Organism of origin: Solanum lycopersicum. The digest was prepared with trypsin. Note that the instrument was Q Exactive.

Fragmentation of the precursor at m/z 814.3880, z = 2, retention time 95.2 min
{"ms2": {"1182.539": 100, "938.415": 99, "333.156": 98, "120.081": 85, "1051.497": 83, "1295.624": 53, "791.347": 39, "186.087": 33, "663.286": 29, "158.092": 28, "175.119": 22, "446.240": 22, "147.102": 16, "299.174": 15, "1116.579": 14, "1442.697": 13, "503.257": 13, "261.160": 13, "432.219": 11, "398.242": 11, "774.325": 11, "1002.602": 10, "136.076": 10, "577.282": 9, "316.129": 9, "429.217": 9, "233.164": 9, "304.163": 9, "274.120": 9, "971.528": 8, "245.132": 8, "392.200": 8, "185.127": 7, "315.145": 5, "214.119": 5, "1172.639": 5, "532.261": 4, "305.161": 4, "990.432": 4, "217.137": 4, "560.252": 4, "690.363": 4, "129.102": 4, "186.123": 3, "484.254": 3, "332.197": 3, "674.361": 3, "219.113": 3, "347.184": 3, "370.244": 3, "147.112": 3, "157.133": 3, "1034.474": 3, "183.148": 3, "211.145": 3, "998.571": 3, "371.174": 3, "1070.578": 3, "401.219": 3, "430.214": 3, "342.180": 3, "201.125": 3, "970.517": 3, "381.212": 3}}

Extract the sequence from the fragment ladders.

The precursor sits at m/z 814.3880 with charge 2+, so the neutral mass is 1626.761 Da.

Take water plus a proton (19.018) as the start and read the y series from the C-terminus:
y1 175.119: +156.101 = R
y2 304.163: +129.044 = E
y3 432.219: +128.056 = Q
y4 503.257: +71.038 = A
y5 663.286: +160.029 = C(+57.02)
y6 791.347: +128.061 = Q
y7 938.415: +147.068 = F
y8 1051.497: +113.082 = L/I
y9 1182.539: +131.042 = M
y10 1295.624: +113.085 = L/I
y11 1442.697: +147.073 = F
Intact peptide (MH+) less the final y ion: 185.07 = maybe A + N, or G + Q; order not shown

b series (read from the N-terminus; start 1.007, a proton):
b2 186.087: +185.080 = maybe A + N, or G + Q; order not shown
b3 333.156: +147.069 = F
b4 446.240: +113.084 = L/I
b5 577.282: +131.042 = M
b6 690.363: +113.081 = L/I

Combined: <gap 185.080>FLMLFQC[Carbamidomethyl]AQER. These steps give only the mass of each gap. L = Leu or Ile.

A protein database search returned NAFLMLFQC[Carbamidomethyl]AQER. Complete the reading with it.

185.080 Da is NA, whose residues add up to 185.080.
The peptide's calculated mass is 1626.765 Da.

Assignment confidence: firm, 99%
Assignments:
- immonium F, 120.081
- a2, 158.092
- y1, 175.119
- b2, 186.087
- int(LM-CO), 217.137
- int(AF), 219.113
- int(FL-CO), 233.164
- int(LM), 245.132
- int(FL), 261.160
- y2, 304.163
- a3, 305.161
- b3-H2O, 315.145
- b3-NH3, 316.129
- int(AFL), 332.197
- b3, 333.156
- int(FLM), 392.200
- b4-NH3, 429.217
- y3, 432.219
- b4, 446.240
- y4, 503.257
- b5-NH3, 560.252
- b5, 577.282
- y5, 663.286
- b6, 690.363
- y6-NH3, 774.325
- y6, 791.347
- y7, 938.415
- y8-NH3, 1034.474
- y8, 1051.497
- y9, 1182.539
- y10, 1295.624
- y11, 1442.697